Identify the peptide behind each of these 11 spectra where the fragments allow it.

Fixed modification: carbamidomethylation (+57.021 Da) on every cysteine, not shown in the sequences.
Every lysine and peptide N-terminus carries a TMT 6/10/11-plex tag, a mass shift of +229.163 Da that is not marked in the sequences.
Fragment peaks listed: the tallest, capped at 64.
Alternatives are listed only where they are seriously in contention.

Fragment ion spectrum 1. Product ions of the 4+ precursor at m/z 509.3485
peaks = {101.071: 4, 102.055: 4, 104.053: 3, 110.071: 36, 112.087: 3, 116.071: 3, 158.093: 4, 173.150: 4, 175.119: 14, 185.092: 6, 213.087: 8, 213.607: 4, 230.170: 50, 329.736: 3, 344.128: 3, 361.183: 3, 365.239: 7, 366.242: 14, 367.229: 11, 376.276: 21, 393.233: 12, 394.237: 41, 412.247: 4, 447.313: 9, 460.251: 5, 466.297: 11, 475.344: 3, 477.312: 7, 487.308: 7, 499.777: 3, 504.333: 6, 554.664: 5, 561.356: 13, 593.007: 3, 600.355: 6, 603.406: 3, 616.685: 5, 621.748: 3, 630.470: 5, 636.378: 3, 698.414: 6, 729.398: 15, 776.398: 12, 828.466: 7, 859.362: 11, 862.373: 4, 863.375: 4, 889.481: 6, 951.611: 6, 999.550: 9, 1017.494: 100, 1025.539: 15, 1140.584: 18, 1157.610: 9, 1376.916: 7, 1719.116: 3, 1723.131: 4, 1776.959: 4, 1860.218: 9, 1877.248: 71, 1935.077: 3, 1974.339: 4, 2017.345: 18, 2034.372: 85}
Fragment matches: 175.119: y1+ | 1376.916: y8+ | 329.736: b2++ | 158.093: y1-NH3+ | 630.470: a2+ | 2034.372: p+ | 112.087: R-NH3 immonium | 230.170: tag ion
Call: AKPPVKPKPR
Posterior probability: 60%
Runners-up: other (40%)

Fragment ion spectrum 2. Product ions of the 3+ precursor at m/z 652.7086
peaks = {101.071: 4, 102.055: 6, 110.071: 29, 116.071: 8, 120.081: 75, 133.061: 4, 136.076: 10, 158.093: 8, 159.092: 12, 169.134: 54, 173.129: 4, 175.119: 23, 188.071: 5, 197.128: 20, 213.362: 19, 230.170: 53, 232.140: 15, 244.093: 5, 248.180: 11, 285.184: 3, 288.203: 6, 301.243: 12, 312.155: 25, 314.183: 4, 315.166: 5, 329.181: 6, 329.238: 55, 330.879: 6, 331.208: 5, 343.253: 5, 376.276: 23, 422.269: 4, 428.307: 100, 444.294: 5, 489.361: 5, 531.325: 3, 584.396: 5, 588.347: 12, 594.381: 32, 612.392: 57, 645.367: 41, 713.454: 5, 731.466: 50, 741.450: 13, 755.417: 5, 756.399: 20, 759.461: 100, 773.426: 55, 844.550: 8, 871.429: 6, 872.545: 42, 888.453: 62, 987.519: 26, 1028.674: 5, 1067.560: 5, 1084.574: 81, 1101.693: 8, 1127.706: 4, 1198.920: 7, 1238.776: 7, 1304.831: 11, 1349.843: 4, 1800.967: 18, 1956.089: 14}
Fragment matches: 175.119: y1+ | 232.140: y2+ | 331.208: y3+ | 444.294: y4+ | 531.325: y5+ | 588.347: y6+ | 645.367: y7+ | 773.426: y8+ | 888.453: y9+ | 987.519: y10+ | 1084.574: y11+ | 329.238: b1+ | 428.307: b2+ | 612.392: b4+ | 759.461: b5+ | 872.545: b6+ | 158.093: y1-NH3+ | 314.183: y3-NH3+ | 755.417: y8-H2O+ | 756.399: y8-NH3+ | 871.429: y9-NH3+ | 594.381: b4-H2O+ | 741.450: b5-H2O+ | 301.243: a1+ | 584.396: a4+ | 731.466: a5+ | 844.550: a6+ | 169.134: internal-VP-CO | 197.128: internal-VP | 244.093: internal-DQ | 312.155: internal-PVD | 315.166: internal-GGSL | 101.071: Q immonium | 120.081: F immonium | 230.170: tag ion
Call: VVPSFLPVDQGGSLVGR
Posterior probability: 99%

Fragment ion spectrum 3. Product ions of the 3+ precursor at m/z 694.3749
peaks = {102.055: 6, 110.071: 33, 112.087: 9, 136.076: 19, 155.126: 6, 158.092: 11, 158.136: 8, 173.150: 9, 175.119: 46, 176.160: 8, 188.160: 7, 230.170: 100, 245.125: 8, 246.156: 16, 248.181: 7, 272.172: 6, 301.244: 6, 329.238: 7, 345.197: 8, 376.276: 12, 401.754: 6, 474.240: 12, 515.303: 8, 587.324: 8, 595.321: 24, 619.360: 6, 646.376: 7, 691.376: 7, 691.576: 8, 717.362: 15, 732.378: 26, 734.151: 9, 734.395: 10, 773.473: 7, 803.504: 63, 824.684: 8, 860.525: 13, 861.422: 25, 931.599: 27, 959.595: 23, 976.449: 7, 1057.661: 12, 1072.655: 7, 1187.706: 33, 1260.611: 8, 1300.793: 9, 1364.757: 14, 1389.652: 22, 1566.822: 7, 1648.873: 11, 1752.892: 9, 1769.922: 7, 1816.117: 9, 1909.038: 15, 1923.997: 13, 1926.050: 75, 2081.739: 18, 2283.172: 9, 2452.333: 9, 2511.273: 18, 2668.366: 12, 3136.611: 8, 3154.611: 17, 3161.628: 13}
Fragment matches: 175.119: y1+ | 272.172: y2+ | 1072.655: y7+ | 1364.757: y9+ | 1566.822: y11+ | 1752.892: y13+ | 329.238: b1+ | 515.303: b3+ | 717.362: b5+ | 158.092: y1-NH3+ | 301.244: a1+ | 102.055: E immonium | 112.087: R-NH3 immonium | 136.076: Y immonium | 230.170: tag ion
Call: VADSDYEAICKVPR
Posterior probability: 90%

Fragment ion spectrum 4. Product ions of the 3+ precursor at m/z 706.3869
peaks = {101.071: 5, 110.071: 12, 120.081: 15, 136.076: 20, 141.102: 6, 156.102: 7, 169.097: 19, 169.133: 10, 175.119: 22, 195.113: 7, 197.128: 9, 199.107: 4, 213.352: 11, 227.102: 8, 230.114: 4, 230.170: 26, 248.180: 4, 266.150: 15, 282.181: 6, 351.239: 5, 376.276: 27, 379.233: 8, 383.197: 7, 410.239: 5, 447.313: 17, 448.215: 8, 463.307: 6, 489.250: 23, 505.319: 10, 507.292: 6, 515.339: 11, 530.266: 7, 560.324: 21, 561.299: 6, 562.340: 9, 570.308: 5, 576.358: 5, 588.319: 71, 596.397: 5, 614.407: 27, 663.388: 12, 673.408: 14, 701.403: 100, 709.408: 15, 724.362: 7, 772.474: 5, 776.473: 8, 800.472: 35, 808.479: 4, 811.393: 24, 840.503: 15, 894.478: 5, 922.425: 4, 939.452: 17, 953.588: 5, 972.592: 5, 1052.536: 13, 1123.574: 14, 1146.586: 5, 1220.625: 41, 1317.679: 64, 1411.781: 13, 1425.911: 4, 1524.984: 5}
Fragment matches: 175.119: y1+ | 448.215: y4+ | 561.299: y5+ | 724.362: y6+ | 811.393: y7+ | 939.452: y8+ | 1052.536: y9+ | 1123.574: y10+ | 1220.625: y11+ | 1317.679: y12+ | 489.250: b3+ | 588.319: b4+ | 701.403: b5+ | 800.472: b6+ | 922.425: y8-NH3+ | 570.308: b4-H2O+ | 560.324: a4+ | 673.408: a5+ | 772.474: a6+ | 141.102: internal-PA-CO | 169.097: internal-PA | 169.133: internal-VP-CO | 195.113: internal-PP | 197.128: internal-VP | 266.150: internal-PPA | 282.181: internal-PAL | 379.233: internal-PPAL | 410.239: internal-PALQ | 507.292: internal-PPALQ | 101.071: Q immonium | 136.076: Y immonium | 230.170: tag ion
Call: DGSVLVPPALQSYLGTDR
Posterior probability: 99%

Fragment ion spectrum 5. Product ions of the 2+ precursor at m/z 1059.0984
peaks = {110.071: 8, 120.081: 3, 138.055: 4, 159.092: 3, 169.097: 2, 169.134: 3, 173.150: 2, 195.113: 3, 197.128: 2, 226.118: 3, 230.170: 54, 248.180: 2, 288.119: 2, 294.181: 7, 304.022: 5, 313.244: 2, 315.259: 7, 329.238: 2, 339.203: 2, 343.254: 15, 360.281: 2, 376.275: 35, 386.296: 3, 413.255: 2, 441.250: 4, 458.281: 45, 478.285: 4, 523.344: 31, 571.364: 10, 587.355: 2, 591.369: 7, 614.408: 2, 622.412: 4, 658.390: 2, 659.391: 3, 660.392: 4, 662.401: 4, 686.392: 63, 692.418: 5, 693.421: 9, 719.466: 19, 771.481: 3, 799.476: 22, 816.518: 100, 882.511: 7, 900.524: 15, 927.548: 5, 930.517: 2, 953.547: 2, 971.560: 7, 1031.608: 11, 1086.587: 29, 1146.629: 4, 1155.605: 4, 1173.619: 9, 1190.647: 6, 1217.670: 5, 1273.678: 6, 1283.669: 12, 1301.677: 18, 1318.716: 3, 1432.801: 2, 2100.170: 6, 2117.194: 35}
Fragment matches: 376.275: y1+ | 523.344: y2+ | 622.412: y3+ | 719.466: y4+ | 816.518: y5+ | 1031.608: y7+ | 1146.629: y8+ | 1217.670: y9+ | 1318.716: y10+ | 343.254: b1+ | 458.281: b2+ | 571.364: b3+ | 686.392: b4+ | 799.476: b5+ | 900.524: b6+ | 971.560: b7+ | 1086.587: b8+ | 1173.619: b9+ | 1301.677: b10+ | 927.548: y6-NH3+ | 882.511: b6-H2O+ | 953.547: b7-H2O+ | 1155.605: b9-H2O+ | 1283.669: b10-H2O+ | 315.259: a1+ | 771.481: a5+ | 1273.678: a10+ | 2117.194: p+ | 169.134: internal-PV-CO | 195.113: internal-PP | 197.128: internal-PV | 226.118: internal-QP | 288.119: internal-TAD | 294.181: internal-PPV | 441.250: internal-PPVF | 120.081: F immonium | 230.170: tag ion
Call: LDLDLTADSQPPVFK
Posterior probability: 99%

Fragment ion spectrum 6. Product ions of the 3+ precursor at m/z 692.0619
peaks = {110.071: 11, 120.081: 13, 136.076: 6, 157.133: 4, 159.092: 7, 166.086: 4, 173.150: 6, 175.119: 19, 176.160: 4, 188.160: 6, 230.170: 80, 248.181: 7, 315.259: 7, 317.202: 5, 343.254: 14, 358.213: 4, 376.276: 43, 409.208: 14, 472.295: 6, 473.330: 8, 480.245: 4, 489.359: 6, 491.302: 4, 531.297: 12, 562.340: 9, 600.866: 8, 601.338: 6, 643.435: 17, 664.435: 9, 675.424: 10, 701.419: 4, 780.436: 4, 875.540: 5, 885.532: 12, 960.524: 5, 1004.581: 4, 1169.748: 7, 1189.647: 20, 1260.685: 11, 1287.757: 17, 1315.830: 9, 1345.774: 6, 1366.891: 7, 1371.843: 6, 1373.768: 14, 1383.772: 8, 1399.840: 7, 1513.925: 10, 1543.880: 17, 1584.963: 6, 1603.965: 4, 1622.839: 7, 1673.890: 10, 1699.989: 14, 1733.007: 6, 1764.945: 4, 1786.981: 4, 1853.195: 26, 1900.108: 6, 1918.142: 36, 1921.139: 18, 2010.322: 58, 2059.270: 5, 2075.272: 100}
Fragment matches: 175.119: y1+ | 531.297: y4+ | 1260.685: y8+ | 1543.880: b10+ | 1786.981: b12+ | 159.092: W immonium | 230.170: tag ion
Call: VSAVEVWGKEENLR
Posterior probability: 55%
Runners-up: LQEVYRQQREAVLGR (5%); other (40%)

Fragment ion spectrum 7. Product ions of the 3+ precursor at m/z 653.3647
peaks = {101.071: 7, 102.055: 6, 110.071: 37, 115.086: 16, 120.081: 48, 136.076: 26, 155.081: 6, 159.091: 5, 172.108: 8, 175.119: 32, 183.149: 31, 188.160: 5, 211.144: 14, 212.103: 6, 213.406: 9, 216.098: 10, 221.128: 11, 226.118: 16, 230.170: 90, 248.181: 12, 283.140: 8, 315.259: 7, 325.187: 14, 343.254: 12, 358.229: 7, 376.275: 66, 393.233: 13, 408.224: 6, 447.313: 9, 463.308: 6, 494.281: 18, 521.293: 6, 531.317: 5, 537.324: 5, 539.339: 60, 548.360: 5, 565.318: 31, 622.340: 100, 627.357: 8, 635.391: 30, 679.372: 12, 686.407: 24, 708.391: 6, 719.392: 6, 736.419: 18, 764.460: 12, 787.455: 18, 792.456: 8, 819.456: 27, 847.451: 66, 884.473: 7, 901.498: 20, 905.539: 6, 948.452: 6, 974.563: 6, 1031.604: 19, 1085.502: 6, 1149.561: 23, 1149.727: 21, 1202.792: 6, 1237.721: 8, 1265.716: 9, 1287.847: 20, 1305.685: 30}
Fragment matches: 376.275: y1+ | 539.339: y2+ | 686.407: y3+ | 787.455: y4+ | 901.498: y5+ | 393.233: b1+ | 494.281: b2+ | 565.318: b3+ | 622.340: b4+ | 719.392: b5+ | 847.451: b6+ | 884.473: y5-NH3+ | 537.324: a3+ | 819.456: a6+ | 155.081: internal-GP | 183.149: internal-PL-CO | 211.144: internal-PL | 216.098: internal-NT | 226.118: internal-PQ | 283.140: internal-GPQ | 325.187: internal-PLN | 101.071: Q immonium | 120.081: F immonium | 136.076: Y immonium | 230.170: tag ion
Call: YTAGPQPLNTFYK
Posterior probability: 99%

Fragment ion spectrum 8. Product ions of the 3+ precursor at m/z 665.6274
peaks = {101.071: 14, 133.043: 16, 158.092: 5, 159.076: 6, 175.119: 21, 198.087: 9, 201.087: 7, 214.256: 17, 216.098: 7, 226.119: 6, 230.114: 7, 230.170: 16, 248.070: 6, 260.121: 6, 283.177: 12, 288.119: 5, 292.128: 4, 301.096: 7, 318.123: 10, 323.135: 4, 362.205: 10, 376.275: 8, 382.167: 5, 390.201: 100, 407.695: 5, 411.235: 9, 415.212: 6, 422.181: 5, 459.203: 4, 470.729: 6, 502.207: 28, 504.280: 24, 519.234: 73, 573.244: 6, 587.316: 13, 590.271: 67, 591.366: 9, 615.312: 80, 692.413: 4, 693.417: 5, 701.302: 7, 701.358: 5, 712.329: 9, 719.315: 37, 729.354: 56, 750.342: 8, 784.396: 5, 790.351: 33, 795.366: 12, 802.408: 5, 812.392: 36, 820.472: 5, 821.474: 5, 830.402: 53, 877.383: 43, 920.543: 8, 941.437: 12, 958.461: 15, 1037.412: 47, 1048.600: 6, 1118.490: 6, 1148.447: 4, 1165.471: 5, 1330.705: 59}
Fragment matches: 175.119: y1+ | 422.181: y3+ | 519.234: y4+ | 260.121: y4++ | 590.271: y5+ | 719.315: y6+ | 790.351: y7+ | 877.383: y8+ | 1037.412: y9+ | 1165.471: y10+ | 390.201: b1+ | 615.312: b3+ | 729.354: b4+ | 830.402: b5+ | 958.461: b6+ | 1118.490: b7+ | 158.092: y1-NH3+ | 318.123: y2-NH3+ | 502.207: y4-NH3+ | 573.244: y5-NH3+ | 701.302: y6-H2O+ | 1148.447: y10-NH3+ | 712.329: b4-NH3+ | 812.392: b5-H2O+ | 941.437: b6-NH3+ | 362.205: a1+ | 587.316: a3+ | 701.358: a4+ | 802.408: a5+ | 159.076: internal-SA | 198.087: internal-NT-H2O | 201.087: internal-AE | 216.098: internal-NT | 226.119: internal-PQ | 230.114: internal-TQ | 248.070: internal-CS | 288.119: internal-SAE | 101.071: Q immonium | 133.043: C(cam) immonium | 230.170: tag ion
Call: CPQNTQCSAEAPSCR
Posterior probability: 99%

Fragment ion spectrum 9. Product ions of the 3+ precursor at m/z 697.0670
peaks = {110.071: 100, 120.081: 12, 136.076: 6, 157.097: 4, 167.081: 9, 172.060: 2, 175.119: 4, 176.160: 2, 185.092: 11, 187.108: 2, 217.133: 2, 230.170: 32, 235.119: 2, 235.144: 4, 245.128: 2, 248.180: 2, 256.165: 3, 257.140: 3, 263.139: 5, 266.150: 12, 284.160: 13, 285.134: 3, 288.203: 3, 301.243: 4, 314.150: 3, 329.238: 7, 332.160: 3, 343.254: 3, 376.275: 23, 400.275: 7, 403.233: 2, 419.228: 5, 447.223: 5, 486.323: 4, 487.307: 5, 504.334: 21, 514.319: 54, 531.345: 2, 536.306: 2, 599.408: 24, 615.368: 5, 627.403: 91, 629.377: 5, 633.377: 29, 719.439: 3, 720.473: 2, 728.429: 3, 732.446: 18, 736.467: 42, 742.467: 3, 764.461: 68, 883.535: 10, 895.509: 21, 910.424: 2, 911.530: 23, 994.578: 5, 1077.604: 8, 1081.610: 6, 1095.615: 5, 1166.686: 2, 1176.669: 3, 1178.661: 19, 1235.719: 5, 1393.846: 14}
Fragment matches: 376.275: y1+ | 504.334: y2+ | 633.377: y3+ | 732.446: y4+ | 895.509: y5+ | 994.578: y6+ | 1081.610: y7+ | 1178.661: y8+ | 329.238: b1+ | 400.275: b2+ | 514.319: b3+ | 627.403: b4+ | 764.461: b5+ | 911.530: b6+ | 1095.615: b8+ | 487.307: y2-NH3+ | 615.368: y3-H2O+ | 1077.604: b8-H2O+ | 1176.669: b9-H2O+ | 301.243: a1+ | 486.323: a3+ | 599.408: a4+ | 736.467: a5+ | 883.535: a6+ | 157.097: internal-PS-CO | 167.081: internal-PS-H2O | 185.092: internal-PS | 187.108: internal-SV | 217.133: internal-FP-CO | 235.144: internal-VY-CO | 245.128: internal-FP | 257.140: internal-HF-CO | 263.139: internal-VY | 266.150: internal-PSV-H2O | 284.160: internal-PSV | 285.134: internal-HF | 314.150: internal-FPS-H2O | 332.160: internal-FPS | 447.223: internal-PSVY | 110.071: H immonium | 120.081: F immonium | 136.076: Y immonium | 230.170: tag ion
Call: VANLHFPSVYVEQK
Posterior probability: 99%

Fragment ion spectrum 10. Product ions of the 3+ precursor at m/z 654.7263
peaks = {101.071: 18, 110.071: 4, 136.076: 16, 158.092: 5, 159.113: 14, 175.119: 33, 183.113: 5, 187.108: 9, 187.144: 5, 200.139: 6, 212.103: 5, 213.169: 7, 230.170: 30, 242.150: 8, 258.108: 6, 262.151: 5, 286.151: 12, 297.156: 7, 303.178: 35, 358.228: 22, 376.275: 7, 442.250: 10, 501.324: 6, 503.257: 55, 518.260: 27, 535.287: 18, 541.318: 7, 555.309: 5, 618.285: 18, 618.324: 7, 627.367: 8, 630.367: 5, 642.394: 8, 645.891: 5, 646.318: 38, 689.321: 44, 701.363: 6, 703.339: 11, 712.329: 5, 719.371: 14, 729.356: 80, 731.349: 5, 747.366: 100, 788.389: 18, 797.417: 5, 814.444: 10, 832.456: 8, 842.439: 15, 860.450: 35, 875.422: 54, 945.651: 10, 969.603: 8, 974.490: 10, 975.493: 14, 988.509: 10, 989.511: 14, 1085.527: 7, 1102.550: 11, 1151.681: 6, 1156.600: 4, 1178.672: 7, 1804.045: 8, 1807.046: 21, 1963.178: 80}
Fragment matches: 376.275: y1+ | 101.071: Q immonium | 230.170: tag ion
Call: ESVTQIMKNPK
Posterior probability: 60%
Runners-up: other (40%)

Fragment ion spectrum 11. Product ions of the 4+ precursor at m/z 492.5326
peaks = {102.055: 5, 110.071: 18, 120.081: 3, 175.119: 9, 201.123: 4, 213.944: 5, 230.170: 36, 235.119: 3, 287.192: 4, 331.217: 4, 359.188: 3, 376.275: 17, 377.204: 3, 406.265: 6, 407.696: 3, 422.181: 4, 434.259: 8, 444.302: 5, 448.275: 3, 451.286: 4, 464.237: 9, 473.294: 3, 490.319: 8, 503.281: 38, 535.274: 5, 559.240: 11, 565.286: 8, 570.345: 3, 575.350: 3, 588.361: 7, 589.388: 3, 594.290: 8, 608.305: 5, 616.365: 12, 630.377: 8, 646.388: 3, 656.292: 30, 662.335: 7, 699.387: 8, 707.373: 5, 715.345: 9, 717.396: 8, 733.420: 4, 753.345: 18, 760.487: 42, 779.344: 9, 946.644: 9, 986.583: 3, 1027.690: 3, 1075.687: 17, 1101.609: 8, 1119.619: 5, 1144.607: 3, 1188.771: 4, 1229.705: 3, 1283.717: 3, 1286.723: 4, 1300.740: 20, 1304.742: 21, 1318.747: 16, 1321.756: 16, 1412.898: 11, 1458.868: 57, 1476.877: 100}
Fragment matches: 376.275: y1+ | 490.319: y2+ | 589.388: y3+ | 946.644: y4+ | 1075.687: y5+ | 1188.771: y6+ | 377.204: b1+ | 464.237: b2+ | 535.274: b3+ | 779.344: b5+ | 473.294: y2-NH3+ | 715.345: b5-CH4SO+ | 102.055: E immonium | 230.170: tag ion
Call: M(ox)SAEDIEKVNK
Posterior probability: 90%

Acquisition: The sample was prepared from Homo sapiens. Digestion protease: trypsin. The experiment used Q Exactive HF-X as its mass spectrometer. Charge deconvolution was applied to those fragments whose charge was readable.